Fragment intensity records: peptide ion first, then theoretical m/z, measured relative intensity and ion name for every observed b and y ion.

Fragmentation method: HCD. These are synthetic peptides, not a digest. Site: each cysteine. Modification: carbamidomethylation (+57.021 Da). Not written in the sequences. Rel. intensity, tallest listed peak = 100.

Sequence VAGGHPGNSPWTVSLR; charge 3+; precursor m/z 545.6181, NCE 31
171.113 26 <b2> / 175.119 23 <y1> / 228.134 5 <b3> / 288.203 5 <y2>
375.235 31 <y3> / 389.186 8 <b9++> / 422.215 22 <b5> / 429.745 26 <y7++>
437.712 8 <b10++> / 474.303 41 <y4> / 530.752 4 <b11++> / 575.351 100 <y5>
581.275 5 <b12++> / 607.320 19 <y11++> / 675.849 5 <y12++> / 690.332 16 <b8>
732.871 41 <y14++> / 761.430 61 <y6> / 768.389 57 <y15++> / 777.364 44 <b9>
858.483 37 <y7> / 874.417 3 <b10> / 945.515 5 <y8> / 1060.496 2 <b11>
1116.580 6 <y10> / 1213.632 37 <y11>

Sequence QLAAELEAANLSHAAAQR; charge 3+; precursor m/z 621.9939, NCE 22
242.150 17 <b2> / 313.187 8 <b3> / 370.694 1 <y7++> / 484.257 5 <y9++>
519.776 10 <y10++> / 555.294 31 <y11++> / 619.815 67 <y12++> / 653.348 2 <y6>
676.357 100 <y13++> / 740.380 4 <y7> / 740.879 69 <y14++> / 776.397 41 <y15++>
811.916 90 <y16++> / 868.458 5 <y17++>

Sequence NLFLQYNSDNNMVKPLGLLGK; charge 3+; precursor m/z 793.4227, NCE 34
147.113 26 <y1> / 204.134 51 <y2> / 228.134 71 <b2> / 317.218 30 <y3>
375.203 100 <b3> / 430.302 8 <y4> / 487.324 22 <y5> / 600.408 4 <y6>
697.461 88 <y7> / 743.408 6 <y14++> / 800.430 9 <y15++> / 825.556 40 <y8>
881.961 15 <y16++> / 924.624 16 <y9> / 945.991 7 <y17++> / 1055.665 8 <y10>
1283.750 10 <y12> / 1398.777 9 <y13> / 1485.809 6 <y14> / 1762.916 5 <y16>

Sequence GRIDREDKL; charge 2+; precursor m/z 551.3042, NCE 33
214.130 7 <b2> / 260.197 5 <y2> / 421.709 100 <b7++> / 442.241 14 <b4>
485.757 34 <b8++> / 660.367 10 <y5> / 842.411 9 <b7> / 888.479 10 <y7>

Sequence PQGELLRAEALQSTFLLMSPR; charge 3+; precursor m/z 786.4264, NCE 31
175.119 51 <y1> / 226.119 77 <b2> / 272.172 14 <y2> / 283.140 28 <b3>
359.204 24 <y3> / 412.183 21 <b4> / 490.244 46 <y4> / 497.769 16 <b9++>
526.284 20 <y9++> / 533.288 33 <b10++> / 589.830 24 <b11++> / 603.328 59 <y5>
653.859 26 <b12++> / 697.375 18 <b13++> / 716.412 62 <y6> / 821.433 25 <b15++>
860.464 49 <y15++> / 863.481 55 <y7> / 934.517 15 <b17++> / 964.528 65 <y8>
973.548 15 <y17++> / 1038.070 16 <y18++> / 1051.560 61 <y9> / 1065.569 50 <b10>
1066.580 100 <y19++> / 1130.609 36 <y20++> / 1178.653 28 <b11> / 1179.619 31 <y10>